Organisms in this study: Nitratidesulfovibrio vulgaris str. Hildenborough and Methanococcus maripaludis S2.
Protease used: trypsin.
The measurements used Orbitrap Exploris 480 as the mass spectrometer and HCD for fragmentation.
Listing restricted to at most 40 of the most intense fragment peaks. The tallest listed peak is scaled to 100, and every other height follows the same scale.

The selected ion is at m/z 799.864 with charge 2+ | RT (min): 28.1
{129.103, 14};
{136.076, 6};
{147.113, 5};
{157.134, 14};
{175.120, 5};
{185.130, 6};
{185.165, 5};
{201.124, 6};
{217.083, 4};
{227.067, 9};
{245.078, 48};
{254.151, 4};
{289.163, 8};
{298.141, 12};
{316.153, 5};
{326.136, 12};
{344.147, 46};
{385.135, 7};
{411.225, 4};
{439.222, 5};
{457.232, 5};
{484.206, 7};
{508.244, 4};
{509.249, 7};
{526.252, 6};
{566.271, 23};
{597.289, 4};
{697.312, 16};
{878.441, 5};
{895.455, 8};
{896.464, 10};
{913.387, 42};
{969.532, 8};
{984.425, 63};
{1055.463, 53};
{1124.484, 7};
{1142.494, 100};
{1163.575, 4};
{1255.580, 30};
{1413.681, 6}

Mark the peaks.
- y1, 175.120
- y3, 289.163
- y5, 509.249
- y6, 566.271
- y7, 697.312
- y9, 913.387
- y10, 984.425
- y11, 1055.463
- y12, 1142.494
- y13, 1255.580
- b2, 245.078
- b3, 344.147
- b4, 457.232
- y10-NH3++, 484.206
- y12-H2O, 1124.484
- b2-H2O, 227.067
- b3-H2O, 326.136
- b4-H2O, 439.222
- b5-H2O, 526.252
- b6-H2O, 597.289
- a2, 217.083
- a3, 316.153
- LS internal, 201.124
- Imm-Y, 136.076

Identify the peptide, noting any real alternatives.
EDVLSAADTMGGYGGR
Match confidence: 99%

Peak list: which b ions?
b2, b3 and b4.

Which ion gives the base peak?
The peak at m/z 1142.494 is y12: the last 12 residues (SAADTMGGYGGR), charge 1+.

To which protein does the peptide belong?
TonB family protein (DVU_3102, Q726K5, Nitratidesulfovibrio vulgaris), residues 3 to 18.

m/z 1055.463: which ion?
The signal at m/z 1055.463 corresponds to y11, namely the last 11 residues (AADTMGGYGGR), charge 1+.